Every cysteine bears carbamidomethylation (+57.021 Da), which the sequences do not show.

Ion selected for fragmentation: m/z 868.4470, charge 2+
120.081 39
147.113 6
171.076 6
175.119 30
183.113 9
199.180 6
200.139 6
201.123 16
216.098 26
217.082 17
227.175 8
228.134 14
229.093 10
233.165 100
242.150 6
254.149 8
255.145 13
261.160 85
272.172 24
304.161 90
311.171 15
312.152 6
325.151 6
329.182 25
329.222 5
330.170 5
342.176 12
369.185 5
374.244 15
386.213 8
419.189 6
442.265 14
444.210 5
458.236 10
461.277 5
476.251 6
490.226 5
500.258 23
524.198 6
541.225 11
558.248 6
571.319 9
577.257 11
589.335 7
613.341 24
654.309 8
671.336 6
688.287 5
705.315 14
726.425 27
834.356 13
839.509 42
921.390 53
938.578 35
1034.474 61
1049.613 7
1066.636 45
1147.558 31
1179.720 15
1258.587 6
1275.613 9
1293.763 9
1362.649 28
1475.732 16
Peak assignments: 175.119 (y1 +R), 304.161 (y2 +E), 419.189 (y3 +D), 490.226 (y4 +A), 577.257 (y5 +S), 705.315 (y6 +Q), 834.356 (y7 +E), 921.390 (y8 +S), 1034.474 (y9 +L), 1147.558 (y10 +I), 1275.613 (y11 +Q), 1362.649 (y12 +S), 1475.732 (y13 +L), 261.160 (b2 +FI), 374.244 (b3 +L), 461.277 (b4 +S), 589.335 (b5 +Q), 688.287 (y6-NH3), 1258.587 (y11-NH3), 571.319 (b5-H2O), 233.165 (a2), 183.113 (LS-H2O internal), 199.180 (IL-CO internal), 201.123 (LS internal), 216.098 (SQ internal), 217.082 (SE internal), 227.175 (IL internal), 242.150 (QI internal), 311.171 (LSQ-H2O internal), 329.182 (LSQ internal), 442.265 (ILSQ internal), 120.081 (imm F)
Suggested sequence: FILSQILSEQSADER
ID confidence: confident
Monoisotopic mass: 1734.8788 Da | Bond coverage: 13 of 14 | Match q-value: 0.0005 | Precursor neutral mass: 1734.879 Da | Order not fixed by the main ion series: F1-I2

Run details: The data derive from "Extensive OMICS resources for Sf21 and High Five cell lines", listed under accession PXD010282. Organisms in this study: Spodoptera frugiperda and Trichoplusia ni. Sample conditions: strain: Sf21; material: cells; extract: tryptic peptides, high pH reversed-phase prefractionated; method: MaxQuant Andromeda peak list, HCD FTMS. The sample was digested using trypsin. Processing: isotope clusters collapsed and converted to charge 1; other peaks left as measured.